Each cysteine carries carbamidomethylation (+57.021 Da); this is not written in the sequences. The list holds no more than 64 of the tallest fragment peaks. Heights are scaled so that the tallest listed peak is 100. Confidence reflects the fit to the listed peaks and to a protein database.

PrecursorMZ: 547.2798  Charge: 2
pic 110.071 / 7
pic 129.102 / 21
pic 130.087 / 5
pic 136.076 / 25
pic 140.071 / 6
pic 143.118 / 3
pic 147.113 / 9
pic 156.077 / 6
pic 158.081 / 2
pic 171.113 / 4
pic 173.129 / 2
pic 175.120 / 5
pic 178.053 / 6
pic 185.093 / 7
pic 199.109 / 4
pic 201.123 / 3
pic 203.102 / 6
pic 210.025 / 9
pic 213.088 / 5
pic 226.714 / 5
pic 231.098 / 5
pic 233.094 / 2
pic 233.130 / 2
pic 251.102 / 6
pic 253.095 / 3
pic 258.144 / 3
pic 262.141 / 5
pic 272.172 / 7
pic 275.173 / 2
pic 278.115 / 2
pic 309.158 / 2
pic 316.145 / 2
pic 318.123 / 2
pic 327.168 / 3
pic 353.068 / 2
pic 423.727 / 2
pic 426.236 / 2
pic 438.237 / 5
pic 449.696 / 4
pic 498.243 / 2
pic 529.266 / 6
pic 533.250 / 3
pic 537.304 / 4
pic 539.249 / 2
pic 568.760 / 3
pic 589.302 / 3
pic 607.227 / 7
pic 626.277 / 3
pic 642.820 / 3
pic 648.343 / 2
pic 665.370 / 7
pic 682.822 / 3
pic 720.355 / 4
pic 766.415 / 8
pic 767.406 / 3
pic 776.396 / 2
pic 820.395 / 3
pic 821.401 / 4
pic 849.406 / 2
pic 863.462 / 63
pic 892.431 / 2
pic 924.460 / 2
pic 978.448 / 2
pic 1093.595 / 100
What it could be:
#1 ETPTQVYQK, probability 0.99
Modifications: none; Formula: C48H76N12O17; Theoretical neutral mass: 1092.5451 Da; Matched intensity: 41%; Bond coverage: 7 of 8; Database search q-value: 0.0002; Source protein: Centrosomal protein of 170 kDa (CEP170, Q5SW79); Protein positions: 681-689; Taxon: Homo sapiens; Residues the ladder does not order: E1-T2
Ion assignments:
- y1 +K, 147.113
- y2 +Q, 275.173
- y3 +Y, 438.237
- y4 +V, 537.304
- y5 +Q, 665.370
- y6 +T, 766.415
- y7 +P, 863.462
- b2 +ET, 231.098
- y1-18, 129.102
- y1-17, 130.087
- y2-17, 258.144
- y5-17, 648.343
- y7-17^2+, 423.727
- b2-18, 213.088
- b5-18, 539.249
- a2, 203.102
- PTQ-18 internal, 309.158
- PTQ internal, 327.168
- PTQV internal, 426.236
- PTQVY internal, 589.302
- immonium Y, 136.076

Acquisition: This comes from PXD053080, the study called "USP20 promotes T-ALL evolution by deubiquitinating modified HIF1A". Sample species: Homo sapiens. Experimental condition: material: cell lysate immunoprecipitate; genotype: USP20-Flag overexpression; treatment: anti-Flag (USP20-Flag) pull-down. The sample was digested using trypsin. The mass spectrometer used for acquisition was Orbitrap Exploris 480. Fragments with a clear isotope pattern were recalculated as singly charged ions.